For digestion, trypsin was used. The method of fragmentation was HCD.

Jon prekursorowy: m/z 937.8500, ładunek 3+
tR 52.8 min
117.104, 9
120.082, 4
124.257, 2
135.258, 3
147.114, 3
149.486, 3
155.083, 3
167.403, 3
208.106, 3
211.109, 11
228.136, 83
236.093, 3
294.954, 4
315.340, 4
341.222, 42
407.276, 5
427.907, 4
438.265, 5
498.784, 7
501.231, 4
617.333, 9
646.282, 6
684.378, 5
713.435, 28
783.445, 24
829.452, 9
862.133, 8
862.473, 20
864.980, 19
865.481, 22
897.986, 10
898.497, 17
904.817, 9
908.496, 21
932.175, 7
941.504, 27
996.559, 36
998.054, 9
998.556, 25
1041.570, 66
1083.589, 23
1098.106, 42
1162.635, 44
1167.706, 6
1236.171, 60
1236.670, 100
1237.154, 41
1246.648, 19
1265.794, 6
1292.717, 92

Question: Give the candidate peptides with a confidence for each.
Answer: VQLFEISLSHGRVVYSPGEPLAGTVR (prob. 0.99)

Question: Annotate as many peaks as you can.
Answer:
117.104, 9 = ?
120.082, 4 = Imm-F
124.257, 2 = ?
135.258, 3 = ?
147.114, 3 = ?
149.486, 3 = ?
155.083, 3 = int(PG)
167.403, 3 = ?
208.106, 3 = ?
211.109, 11 = b2-NH3
228.136, 83 = b2
236.093, 3 = ?
294.954, 4 = ?
315.340, 4 = ?
341.222, 42 = b3
407.276, 5 = ?
427.907, 4 = ?
438.265, 5 = ?
498.784, 7 = y10(2+)
501.231, 4 = ?
617.333, 9 = b5
646.282, 6 = ?
684.378, 5 = b12(2+)
713.435, 28 = y7
783.445, 24 = b14(2+)
829.452, 9 = y16(2+)
862.133, 8 = ?
862.473, 20 = ?
864.980, 19 = b15(2+)
865.481, 22 = b15(2+) isotope
897.986, 10 = y17(2+)
898.497, 17 = ?
904.817, 9 = ?
908.496, 21 = b16(2+)
932.175, 7 = parent-NH3(3+)
941.504, 27 = y18(2+)
996.559, 36 = y10
998.054, 9 = y19(2+)
998.556, 25 = ?
1041.570, 66 = y20(2+)
1083.589, 23 = y11
1098.106, 42 = y21(2+)
1162.635, 44 = y22(2+)
1167.706, 6 = ?
1236.171, 60 = y23(2+)
1236.670, 100 = y23(2+) isotope
1237.154, 41 = ?
1246.648, 19 = y12
1265.794, 6 = ?
1292.717, 92 = y24(2+)

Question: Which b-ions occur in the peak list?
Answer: b2, b3, b5, b12, b14, b15 and b16.

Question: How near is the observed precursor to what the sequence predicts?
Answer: With a calculated m/z of 937.8432, the error comes to +7.2 ppm.